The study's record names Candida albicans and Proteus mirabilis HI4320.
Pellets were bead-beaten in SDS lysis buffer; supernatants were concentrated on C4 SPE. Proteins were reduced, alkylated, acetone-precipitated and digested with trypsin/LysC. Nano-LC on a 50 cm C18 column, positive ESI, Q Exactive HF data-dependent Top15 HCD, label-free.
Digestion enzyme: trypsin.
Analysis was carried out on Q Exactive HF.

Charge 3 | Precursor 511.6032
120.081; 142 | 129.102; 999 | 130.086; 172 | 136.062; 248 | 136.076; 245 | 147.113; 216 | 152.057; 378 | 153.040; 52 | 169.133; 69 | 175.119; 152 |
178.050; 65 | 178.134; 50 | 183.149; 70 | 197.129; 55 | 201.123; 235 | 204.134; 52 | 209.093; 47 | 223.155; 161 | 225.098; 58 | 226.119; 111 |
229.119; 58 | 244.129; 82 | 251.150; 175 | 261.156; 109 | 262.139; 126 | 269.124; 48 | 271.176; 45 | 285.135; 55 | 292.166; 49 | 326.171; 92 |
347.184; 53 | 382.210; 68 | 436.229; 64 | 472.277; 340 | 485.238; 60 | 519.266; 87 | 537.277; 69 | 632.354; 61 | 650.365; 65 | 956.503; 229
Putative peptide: VEGYKPASTQPLDK
ID confidence: fairly confident
Mods: none; Chemical formula: C68H109N17O23; Calculated mass: 1531.7882 Da; Precursor error: -0.3 ppm; Backbone bonds with an ion: 5 of 13; Precursor neutral mass: 1531.788 Da
Explained peaks: 129.102 y1-H2O; 130.086 y1-NH3; 136.076 imm. Y; 147.113 y1; 201.123 a2; 229.119 b2; 244.129 y2-H2O; 262.139 y2; 326.171 internal PLD; 472.277 y4; 485.238 internal PASTQ; 956.503 y9